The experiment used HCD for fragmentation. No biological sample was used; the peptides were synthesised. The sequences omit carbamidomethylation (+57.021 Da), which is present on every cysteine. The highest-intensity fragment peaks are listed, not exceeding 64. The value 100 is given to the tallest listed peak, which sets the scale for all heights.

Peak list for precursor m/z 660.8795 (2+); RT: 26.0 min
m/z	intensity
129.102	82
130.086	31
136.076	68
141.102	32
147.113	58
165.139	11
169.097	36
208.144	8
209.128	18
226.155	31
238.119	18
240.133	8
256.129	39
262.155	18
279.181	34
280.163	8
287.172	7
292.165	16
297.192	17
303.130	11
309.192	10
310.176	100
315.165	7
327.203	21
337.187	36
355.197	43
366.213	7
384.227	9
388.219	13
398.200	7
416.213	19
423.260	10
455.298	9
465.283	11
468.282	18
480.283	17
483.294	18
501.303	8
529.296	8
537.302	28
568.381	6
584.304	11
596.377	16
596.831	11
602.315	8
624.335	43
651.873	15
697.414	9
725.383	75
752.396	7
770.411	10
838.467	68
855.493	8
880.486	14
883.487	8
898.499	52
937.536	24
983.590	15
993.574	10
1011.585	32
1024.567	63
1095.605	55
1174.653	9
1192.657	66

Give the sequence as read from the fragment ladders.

The neutral mass is 1319.744 Da for the 2+ precursor at m/z 660.8795.

y series | from C-terminus | start H2O + H+ (19.018):
y1 147.113: +128.095 = K
y2 310.176: +163.063 = Y
y3 423.260: +113.084 = L/I
y4 480.283: +57.023 = G
y5 537.302: +57.019 = G
y6 624.335: +87.033 = S
y7 725.383: +101.048 = T
y8 838.467: +113.084 = L/I
y9 937.536: +99.069 = V
y10 1024.567: +87.031 = S
y11 1095.605: +71.038 = A
y12 1192.657: +97.052 = P
From the final y ion to the whole peptide (MH+): 128.09 = K

Reading the b ions from the N-terminus, with a proton (1.007) as the start:
b2 226.155: +225.148 = maybe K + P; order not shown
b3 297.192: +71.037 = A
b4 384.227: +87.035 = S
b5 483.294: +99.067 = V
b6 596.377: +113.083 = L/I
b? 898.499: +302.122 = an open gap
b? 1011.585: +113.086 = L/I
b? 1174.653: +163.068 = Y
Subtract the last b ion from the whole peptide (MH+, less water): 128.09 = K

The match is KPASVITSGGIYK (calculated mass 1319.745 Da). The ladders do not distinguish L from I.

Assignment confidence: high
Ions assigned: [(147.113, "y1 +K"), (310.176, "y2 +Y"), (423.260, "y3 +I"), (480.283, "y4 +G"), (537.302, "y5 +G"), (624.335, "y6 +S"), (725.383, "y7 +T"), (838.467, "y8 +I"), (937.536, "y9 +V"), (1024.567, "y10 +S"), (1095.605, "y11 +A"), (1192.657, "y12 +P"), (596.831, "y12++"), (226.155, "b2 +KP"), (297.192, "b3 +A"), (384.227, "b4 +S"), (483.294, "b5 +V"), (596.377, "b6 +I"), (898.499, "b10"), (1011.585, "b11 +I"), (1174.653, "b12 +Y"), (129.102, "y1-H2O"), (130.086, "y1-NH3"), (292.165, "y2-H2O"), (208.144, "b2-H2O"), (209.128, "b2-NH3"), (279.181, "b3-H2O"), (280.163, "b3-NH3"), (366.213, "b4-H2O"), (465.283, "b5-H2O"), (880.486, "b10-H2O"), (993.574, "b11-H2O"), (455.298, "a5"), (568.381, "a6"), (983.590, "a11"), (651.873, "precursor-H2O++"), (141.102, "int PA-CO"), (169.097, "int PA"), (238.119, "int PAS-H2O"), (256.129, "int PAS"), (303.130, "int TSGG"), (315.165, "int SGGI"), (355.197, "int PASV"), (468.282, "int PASVI"), (136.076, "imm Y")]